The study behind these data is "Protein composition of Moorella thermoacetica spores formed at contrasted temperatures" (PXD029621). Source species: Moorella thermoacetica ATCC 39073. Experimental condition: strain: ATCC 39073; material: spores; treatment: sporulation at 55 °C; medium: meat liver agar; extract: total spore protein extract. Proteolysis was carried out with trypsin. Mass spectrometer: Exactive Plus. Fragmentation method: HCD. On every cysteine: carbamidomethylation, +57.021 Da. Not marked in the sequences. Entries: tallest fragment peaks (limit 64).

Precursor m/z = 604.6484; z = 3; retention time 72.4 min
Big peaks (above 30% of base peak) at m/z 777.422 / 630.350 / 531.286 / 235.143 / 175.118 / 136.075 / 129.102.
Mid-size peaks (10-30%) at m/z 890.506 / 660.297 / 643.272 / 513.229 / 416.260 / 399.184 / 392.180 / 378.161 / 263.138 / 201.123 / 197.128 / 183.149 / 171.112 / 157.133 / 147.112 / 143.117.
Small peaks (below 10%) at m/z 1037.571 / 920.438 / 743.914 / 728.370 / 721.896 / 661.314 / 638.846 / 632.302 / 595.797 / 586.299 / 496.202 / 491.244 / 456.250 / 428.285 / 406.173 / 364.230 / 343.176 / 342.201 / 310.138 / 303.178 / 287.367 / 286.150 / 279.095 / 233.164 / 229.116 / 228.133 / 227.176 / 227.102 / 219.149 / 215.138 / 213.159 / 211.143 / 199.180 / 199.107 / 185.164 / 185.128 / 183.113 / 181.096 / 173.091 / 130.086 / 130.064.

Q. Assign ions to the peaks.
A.
ion	m/z
y1	175.118
y2	303.178
y3	416.260
y4	531.286
y5	630.350
y6	777.422
y7	890.506
y8	1037.571
b2	263.138
b6	661.314
y2-17	286.150
a2	235.143
internal-PT-28	171.112
internal-PT-18	181.096
internal-VP	197.128
internal-PT	199.107
internal-DI-28	201.123
internal-DI	229.116
internal-PTEA	399.184
internal-PTEAN	513.229
internal-PTEANF	660.297
immonium Y	136.075

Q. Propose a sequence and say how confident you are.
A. YVPTEANFIFVDIQR
Probability: 99%

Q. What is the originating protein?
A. Histidinol-phosphate aminotransferase (hisC, Q2RL44), residues 322 to 336 (not unique: other genes encoding it, 1).

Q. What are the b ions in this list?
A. b2 and b6.

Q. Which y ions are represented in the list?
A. y1, y2, y3, y4, y5, y6, y7 and y8.